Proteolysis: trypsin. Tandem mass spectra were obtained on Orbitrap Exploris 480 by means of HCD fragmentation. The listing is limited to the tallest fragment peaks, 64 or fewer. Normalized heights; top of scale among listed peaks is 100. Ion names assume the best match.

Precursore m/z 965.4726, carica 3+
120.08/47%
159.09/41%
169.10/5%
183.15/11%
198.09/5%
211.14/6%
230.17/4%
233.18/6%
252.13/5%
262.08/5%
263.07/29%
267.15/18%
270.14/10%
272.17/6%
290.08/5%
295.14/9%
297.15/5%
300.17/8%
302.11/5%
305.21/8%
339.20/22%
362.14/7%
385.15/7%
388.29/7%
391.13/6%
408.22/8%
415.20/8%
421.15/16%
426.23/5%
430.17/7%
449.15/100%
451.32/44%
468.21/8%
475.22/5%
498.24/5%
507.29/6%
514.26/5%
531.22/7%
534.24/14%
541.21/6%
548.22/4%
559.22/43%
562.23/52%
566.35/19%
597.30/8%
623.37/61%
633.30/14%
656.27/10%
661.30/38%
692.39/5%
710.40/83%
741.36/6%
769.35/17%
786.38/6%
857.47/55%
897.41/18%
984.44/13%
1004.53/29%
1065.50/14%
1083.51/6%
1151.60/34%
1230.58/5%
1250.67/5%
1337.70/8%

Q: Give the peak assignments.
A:
120.08 → F immonium
159.09 → W immonium
169.10 → internal PA
183.15 → internal PI-CO
211.14 → internal PI
252.13 → internal PAT-H2O
262.08 → internal TC[Carbamidomethyl]
263.07 → b2
267.15 → internal FF-CO
270.14 → internal PAT
272.17 → internal WL-CO
290.08 → internal C[Carbamidomethyl]E
295.14 → internal FF
300.17 → internal WL
302.11 → internal DW
305.21 → whole tag
339.20 → internal PIQ
385.15 → b3-CH4SO
391.13 → internal TC[Carbamidomethyl]E
415.20 → internal DWL
421.15 → a3
426.23 → internal PIQS
430.17 → internal PATC[Carbamidomethyl]
449.15 → b3
451.32 → y1
498.24 → b4-CH4SO
514.26 → internal DWLV
534.24 → a4
559.22 → internal PATC[Carbamidomethyl]E
562.23 → b4
566.35 → y2
597.30 → b5-CH4SO
623.37 → y3
633.30 → a5
656.27 → internal PATC[Carbamidomethyl]EP
661.30 → b5
692.39 → y4-H2O
710.40 → y4
857.47 → y5
1004.53 → y6
1151.60 → y7
1250.67 → y8
1337.70 → y9

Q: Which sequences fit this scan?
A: M[Oxidation]DWLVPATC[Carbamidomethyl]EPIQSVFFFSGDK[TMTpro] (very high)

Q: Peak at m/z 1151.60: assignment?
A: At m/z 1151.60 the ion is y7, which denotes the last 7 residues (FFFSGDK), charge 1+.